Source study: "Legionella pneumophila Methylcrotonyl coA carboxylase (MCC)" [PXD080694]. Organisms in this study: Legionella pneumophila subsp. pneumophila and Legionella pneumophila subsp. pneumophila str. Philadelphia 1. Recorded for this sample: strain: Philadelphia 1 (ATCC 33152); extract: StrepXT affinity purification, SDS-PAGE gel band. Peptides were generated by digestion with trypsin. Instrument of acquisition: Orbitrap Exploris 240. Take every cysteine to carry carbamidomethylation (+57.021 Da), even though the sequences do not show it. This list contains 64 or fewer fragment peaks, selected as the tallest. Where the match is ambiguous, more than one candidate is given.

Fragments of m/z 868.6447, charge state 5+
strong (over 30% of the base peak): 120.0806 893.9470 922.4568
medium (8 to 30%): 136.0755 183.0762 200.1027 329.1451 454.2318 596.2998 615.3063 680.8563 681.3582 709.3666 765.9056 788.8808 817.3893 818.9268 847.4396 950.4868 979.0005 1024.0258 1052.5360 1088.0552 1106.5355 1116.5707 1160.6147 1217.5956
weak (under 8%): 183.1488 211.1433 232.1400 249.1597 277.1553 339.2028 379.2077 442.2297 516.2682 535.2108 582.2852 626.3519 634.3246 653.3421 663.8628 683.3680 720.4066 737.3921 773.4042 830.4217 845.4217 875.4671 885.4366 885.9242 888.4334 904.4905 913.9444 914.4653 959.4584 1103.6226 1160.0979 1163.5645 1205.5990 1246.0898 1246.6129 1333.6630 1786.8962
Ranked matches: none found
Neutral mass: 4338.187 Da